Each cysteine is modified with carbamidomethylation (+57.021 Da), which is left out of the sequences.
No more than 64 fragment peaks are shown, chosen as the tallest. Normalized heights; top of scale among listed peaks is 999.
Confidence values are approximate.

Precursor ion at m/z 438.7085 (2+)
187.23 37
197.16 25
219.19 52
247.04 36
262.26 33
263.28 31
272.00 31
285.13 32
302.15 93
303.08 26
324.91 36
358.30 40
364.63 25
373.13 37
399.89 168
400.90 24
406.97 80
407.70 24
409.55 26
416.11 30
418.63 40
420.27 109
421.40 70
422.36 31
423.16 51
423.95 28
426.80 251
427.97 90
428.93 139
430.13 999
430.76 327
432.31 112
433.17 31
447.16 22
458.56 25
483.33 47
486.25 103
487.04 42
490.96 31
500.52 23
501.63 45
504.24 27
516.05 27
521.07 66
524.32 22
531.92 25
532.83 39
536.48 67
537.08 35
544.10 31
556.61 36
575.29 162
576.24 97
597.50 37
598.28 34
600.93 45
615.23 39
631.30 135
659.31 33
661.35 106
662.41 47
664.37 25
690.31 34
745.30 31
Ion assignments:
y2 262.26
y4 504.24
y5 575.29
y6 690.31
b2 302.15
b4 486.25
b5 615.23
prec-H2O²⁺ 430.13
Suggested sequence: WDAIEDK (95%)
Chemical formula: C39H57N9O14
Calculated mass: 875.4025 Da
Matched intensity: 32%
Cleavages seen: 5 of 6
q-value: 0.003
Protein: Cyanobacterial aminoacyl-tRNA synthetase CAAD domain-containing protein (KP509_30G007200, A0A8T2R1B7)
Residues: 85-91

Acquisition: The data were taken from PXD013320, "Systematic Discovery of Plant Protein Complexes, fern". Material from Ceratopteris richardii was analysed. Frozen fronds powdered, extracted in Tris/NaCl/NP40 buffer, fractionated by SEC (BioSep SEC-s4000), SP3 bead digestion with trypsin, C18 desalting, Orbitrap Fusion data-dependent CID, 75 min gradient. Experimental condition: run type: fraction series; material: frond extract; extract: native extract, size exclusion chromatography. Proteins were digested with trypsin. Spectrometer: Orbitrap Fusion. Expect fragment mass errors of up to 0.5 m/z.